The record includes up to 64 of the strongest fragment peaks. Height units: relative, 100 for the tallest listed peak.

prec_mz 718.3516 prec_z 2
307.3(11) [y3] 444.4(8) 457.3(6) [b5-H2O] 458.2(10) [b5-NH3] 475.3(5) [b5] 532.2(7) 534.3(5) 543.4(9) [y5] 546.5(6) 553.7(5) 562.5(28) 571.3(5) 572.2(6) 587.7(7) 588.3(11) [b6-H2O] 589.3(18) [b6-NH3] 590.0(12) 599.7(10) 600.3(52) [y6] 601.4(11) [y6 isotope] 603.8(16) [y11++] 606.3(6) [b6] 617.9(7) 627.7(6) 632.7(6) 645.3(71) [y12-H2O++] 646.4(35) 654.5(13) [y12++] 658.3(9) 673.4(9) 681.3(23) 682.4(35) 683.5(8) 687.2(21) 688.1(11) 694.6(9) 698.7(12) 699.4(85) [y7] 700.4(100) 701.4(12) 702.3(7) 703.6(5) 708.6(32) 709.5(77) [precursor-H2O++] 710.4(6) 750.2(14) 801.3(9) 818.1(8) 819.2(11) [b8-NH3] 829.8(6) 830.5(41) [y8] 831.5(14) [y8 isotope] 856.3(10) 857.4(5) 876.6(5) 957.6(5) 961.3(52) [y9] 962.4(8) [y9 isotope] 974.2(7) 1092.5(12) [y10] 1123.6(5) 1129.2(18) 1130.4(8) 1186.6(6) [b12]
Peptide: AGTNMMMVGVHGPK(+6) - almost certain, 99%
Mods: a heavy SILAC label on K14
From protein: Filamin-C (Flnc, Q8VHX6)
Position in protein: 2664-2677
Organism: Mus musculus

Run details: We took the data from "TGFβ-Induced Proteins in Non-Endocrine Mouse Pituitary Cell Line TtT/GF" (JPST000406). Organism: Mus musculus. The study asks which proteins are induced by TGFβ in the mouse pituitary cell line TtT/GF, which has folliculostellate and pericyte-like properties. SILAC was used: vehicle-treated cells in light medium were mixed with heavy-labelled cells treated with TGFβ or with the TGFβ receptor I inhibitor SB431542, in three experiments, with fractionated samples measured twice. Digestion enzyme: trypsin. The experiment used LTQ Orbitrap as its mass spectrometer. Fragment tolerance: 0.5 m/z.